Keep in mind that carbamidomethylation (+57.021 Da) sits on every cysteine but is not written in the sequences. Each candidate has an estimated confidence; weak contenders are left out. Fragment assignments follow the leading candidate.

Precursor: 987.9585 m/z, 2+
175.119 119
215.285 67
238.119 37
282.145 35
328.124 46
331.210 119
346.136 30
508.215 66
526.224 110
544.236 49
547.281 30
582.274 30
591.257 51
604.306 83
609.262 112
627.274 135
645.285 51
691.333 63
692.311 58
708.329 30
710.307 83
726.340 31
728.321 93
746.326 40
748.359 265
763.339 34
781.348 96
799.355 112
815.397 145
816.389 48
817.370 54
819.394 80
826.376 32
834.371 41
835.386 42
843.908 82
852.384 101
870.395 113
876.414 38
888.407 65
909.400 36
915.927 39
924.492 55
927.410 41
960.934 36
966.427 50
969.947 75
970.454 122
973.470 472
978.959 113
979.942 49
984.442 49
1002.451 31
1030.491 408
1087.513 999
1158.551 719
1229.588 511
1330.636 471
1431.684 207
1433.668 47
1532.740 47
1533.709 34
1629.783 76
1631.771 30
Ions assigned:
- y1, 175.119
- y3, 331.210
- y5, 547.281
- y6, 604.306
- y7, 691.333
- y8, 748.359
- y9, 819.394
- y10, 876.414
- y11, 973.470
- y12, 1030.491
- y13, 1087.513
- y14, 1158.551
- y15, 1229.588
- y16, 1330.636
- y17, 1431.684
- y18, 1532.740
- y19, 1629.783
- y19++, 815.397
- y20++, 843.908
- y22++, 915.927
- b5, 346.136
- b7, 544.236
- b8, 645.285
- b9, 746.326
- b10, 817.370
- b11, 888.407
- b13, 1002.451
- y20-NH3++, 835.386
- b5-H2O, 328.124
- b7-H2O, 526.224
- b8-H2O, 627.274
- b9-H2O, 728.321
- b10-H2O, 799.355
- b11-H2O, 870.395
- b12-H2O, 927.410
- b13-H2O, 984.442
- p-H2O++, 978.959
Best hit: GSGSGPTTTAAGGPGAGSGSEGVR
Estimated probability: 99%
Other candidates: none found
Mods: none
Elemental formula: C77H127N27O34
Mass error: -0.7 ppm
Share of listed intensity explained: 81%
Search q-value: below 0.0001
Protein: Uncharacterized protein (Esi_0182_0044, D8LGZ6)
Residues: 209-232
Species: Ectocarpus siliculosus
Neutral mass: 1973.902 Da
Order not shown by the fragments: G1-S2, G3-S4, S20-E21, G22-V23

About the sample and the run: Taxon: Ectocarpus siliculosus. Sample conditions: strain: Ec32; material: histones from isolated nuclei; extract: acid-extracted histones, SDS-PAGE gel band, protease digest. Peptides were produced with trypsin as the protease. MS instrument: Q Exactive HF-X | fragmentation: HCD.